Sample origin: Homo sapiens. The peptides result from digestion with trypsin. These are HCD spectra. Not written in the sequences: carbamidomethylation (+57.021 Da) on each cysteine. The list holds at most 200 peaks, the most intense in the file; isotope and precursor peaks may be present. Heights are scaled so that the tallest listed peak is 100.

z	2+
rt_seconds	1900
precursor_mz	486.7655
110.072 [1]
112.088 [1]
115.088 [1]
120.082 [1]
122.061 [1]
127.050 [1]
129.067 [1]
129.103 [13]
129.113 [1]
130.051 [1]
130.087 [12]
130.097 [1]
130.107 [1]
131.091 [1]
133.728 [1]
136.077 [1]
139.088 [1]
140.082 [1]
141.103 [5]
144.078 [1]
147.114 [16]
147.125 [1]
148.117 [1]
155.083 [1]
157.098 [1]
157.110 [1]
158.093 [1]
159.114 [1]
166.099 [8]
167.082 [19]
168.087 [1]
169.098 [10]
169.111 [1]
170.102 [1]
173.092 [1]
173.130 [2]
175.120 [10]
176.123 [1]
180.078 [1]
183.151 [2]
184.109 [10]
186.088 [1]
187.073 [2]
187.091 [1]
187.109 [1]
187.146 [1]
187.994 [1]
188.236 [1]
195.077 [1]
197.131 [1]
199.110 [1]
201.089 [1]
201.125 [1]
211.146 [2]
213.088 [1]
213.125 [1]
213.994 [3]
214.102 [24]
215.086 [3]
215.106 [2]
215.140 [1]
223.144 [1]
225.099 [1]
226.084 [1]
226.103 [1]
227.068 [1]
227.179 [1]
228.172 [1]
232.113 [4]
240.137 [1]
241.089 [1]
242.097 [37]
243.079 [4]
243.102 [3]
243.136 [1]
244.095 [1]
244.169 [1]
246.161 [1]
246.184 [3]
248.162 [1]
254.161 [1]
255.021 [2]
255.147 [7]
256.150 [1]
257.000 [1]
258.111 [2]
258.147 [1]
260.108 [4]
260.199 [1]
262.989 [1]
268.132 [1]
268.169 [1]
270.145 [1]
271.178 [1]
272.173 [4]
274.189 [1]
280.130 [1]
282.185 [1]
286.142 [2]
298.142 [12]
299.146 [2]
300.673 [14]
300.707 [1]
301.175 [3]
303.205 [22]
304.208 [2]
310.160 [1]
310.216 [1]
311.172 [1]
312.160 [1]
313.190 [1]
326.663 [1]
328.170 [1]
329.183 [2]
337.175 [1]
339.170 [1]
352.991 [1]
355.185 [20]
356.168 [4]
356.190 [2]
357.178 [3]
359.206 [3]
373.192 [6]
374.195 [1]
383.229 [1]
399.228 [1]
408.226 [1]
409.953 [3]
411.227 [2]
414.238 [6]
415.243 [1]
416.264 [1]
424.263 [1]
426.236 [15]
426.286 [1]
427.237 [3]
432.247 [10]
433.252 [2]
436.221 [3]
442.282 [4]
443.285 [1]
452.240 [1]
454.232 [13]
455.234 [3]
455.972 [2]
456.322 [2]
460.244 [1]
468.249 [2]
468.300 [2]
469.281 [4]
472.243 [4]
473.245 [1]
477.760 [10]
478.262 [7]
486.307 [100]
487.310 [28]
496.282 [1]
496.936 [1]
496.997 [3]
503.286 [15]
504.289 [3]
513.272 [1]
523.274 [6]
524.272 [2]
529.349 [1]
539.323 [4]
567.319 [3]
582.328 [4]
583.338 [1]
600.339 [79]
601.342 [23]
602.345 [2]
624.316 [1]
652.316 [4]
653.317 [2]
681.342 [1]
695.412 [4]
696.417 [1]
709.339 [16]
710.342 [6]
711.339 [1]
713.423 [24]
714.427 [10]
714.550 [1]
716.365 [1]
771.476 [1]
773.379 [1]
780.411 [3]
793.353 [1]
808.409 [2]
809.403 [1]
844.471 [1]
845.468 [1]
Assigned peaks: {"129.103": "y_1-H2O", "130.087": "y_1-NH3", "131.091": "y_1-NH3+i", "141.103": "int(PA-CO)", "147.114": "y_1", "148.117": "y_1+i", "157.098": "int(GV)", "169.098": "int(PA)", "170.102": "int(PA)+i", "173.092": "int(AE-CO)", "183.151": "int(LP-CO)", "187.073": "int(EG)", "201.089": "int(AE)", "211.146": "int(LP)", "228.172": "y_2-H2O", "232.113": "a_2", "242.097": "b_2-H2O", "243.079": "b_2-NH3", "243.102": "b_2-H2O+i", "246.184": "y_2", "258.111": "int(AEG)", "260.108": "b_2", "268.132": "int(EGV-H2O)", "280.130": "int(PAE-H2O)", "282.185": "int(LPA)", "286.142": "int(EGV)", "298.142": "int(PAE)", "299.146": "int(PAE)+i", "300.673": "y_6^2", "301.175": "y_6^2+i", "303.205": "y_3", "304.208": "y_3+i", "355.185": "b_3-H2O", "356.168": "b_3-NH3", "356.190": "b_3-H2O+i", "357.178": "int(AEGV)", "373.192": "b_3", "374.195": "b_3+i", "411.227": "int(LPAE)", "414.238": "y_4-H2O", "415.243": "y_4-H2O+i", "432.247": "y_4", "433.252": "y_4+i", "452.240": "b_4-H2O", "454.232": "int(PAEGV)", "455.234": "int(PAEGV)+i", "477.760": "p-H2O^2", "478.262": "p-H2O^2+i", "503.286": "y_5", "504.289": "y_5+i", "523.274": "b_5-H2O", "582.328": "y_6-H2O", "600.339": "y_6", "601.342": "y_6+i", "602.345": "y_6+2i", "652.316": "b_6-H2O", "653.317": "b_6-H2O+i", "695.412": "y_7-H2O", "696.417": "y_7-H2O+i", "709.339": "b_7-H2O", "710.342": "b_7-H2O+i", "711.339": "b_7-H2O+2i", "713.423": "y_7", "714.427": "y_7+i", "808.409": "b_8-H2O", "844.471": "y_8", "845.468": "y_8+i"}
Best hit: QMLPAEGVK 99%
Mods: none
Molecular formula: C42H73N11O13S
Theoretical neutral mass: 971.5110 Da
Protein: NBAS subunit of NRZ tethering complex (NBAS, A2RRP1)
Organism: Homo sapiens
Neutral mass: 971.516 Da
Stretches of unproven order: none